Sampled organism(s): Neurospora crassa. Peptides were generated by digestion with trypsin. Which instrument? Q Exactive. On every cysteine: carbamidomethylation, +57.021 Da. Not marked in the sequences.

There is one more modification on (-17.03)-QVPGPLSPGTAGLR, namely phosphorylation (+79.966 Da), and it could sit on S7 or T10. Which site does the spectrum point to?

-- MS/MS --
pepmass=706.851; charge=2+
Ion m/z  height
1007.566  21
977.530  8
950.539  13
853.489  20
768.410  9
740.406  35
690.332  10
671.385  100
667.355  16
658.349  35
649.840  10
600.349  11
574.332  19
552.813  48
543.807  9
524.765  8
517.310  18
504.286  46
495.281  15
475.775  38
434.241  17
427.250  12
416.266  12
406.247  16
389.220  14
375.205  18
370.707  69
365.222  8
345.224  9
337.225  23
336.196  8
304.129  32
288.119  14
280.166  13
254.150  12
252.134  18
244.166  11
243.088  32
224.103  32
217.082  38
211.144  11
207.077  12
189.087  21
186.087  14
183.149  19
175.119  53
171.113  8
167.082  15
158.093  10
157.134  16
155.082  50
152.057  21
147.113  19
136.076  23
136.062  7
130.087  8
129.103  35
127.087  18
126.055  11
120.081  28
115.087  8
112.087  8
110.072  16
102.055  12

Assigned site S7: (-17.03)-QVPGPLS(+79.97)PGTAGLR. y5 at 517.310, y6 at 574.332 and y7 at 671.385 can be explained by S7 but not by T10.

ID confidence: 0.99
Peak identities: 112.087: R-NH3 immonium, 127.087: int. PG-CO, 155.082: int. PG, 158.093: y1-NH3, 171.113: int. GL, 175.119: y1, 183.149: int. PL-CO, 211.144: int. PL, 252.134: int. PGP, 254.150: int. VPG, 280.166: a3, 336.196: y7++, 345.224: y3, 365.222: int. PGPL, 370.707: y8-H3PO4++, 416.266: y4, 427.250: y9-H3PO4++, 475.775: y10-H3PO4++, 504.286: y11-H3PO4++, 517.310: y5, 524.765: y10++, 552.813: y12-H3PO4++, 574.332: y6, 671.385: y7, 740.406: y8-H3PO4, 853.489: y9-H3PO4, 950.539: y10-H3PO4, 1007.566: y11-H3PO4